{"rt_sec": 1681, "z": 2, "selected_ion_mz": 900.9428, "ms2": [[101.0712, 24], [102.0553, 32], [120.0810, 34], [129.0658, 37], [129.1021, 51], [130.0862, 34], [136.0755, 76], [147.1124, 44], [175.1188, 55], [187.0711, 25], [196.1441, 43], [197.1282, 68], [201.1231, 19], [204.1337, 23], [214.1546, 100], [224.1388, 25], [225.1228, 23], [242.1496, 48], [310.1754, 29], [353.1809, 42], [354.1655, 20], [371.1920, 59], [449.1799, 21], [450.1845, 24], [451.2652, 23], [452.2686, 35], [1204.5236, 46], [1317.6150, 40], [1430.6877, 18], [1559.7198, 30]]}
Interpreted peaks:
214.15: a2
136.08: Y immonium
371.19: b3
129.10: y1-H2O
242.15: b2
1204.52: y10
147.11: y1
353.18: b3-H2O
1317.62: y11
130.09: y1-NH3
102.06: E immonium
1559.72: y13
310.18: y2
224.14: b2-H2O
101.07: a1
225.12: b2-NH3
354.17: b3-NH3
201.12: internal-LS
1430.69: y12
Peptide matches:
1. QIEILSGSWPEQTYK plus a sodium ion in place of a proton (+21.982 Da), site not determined - 40%

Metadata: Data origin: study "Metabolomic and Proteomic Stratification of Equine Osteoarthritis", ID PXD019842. Source species: Equus caballus. Sample conditions: material: synovial fluid; extract: ProteoMiner depleted. Enzyme: trypsin. What were the spectra measured on? Q Exactive.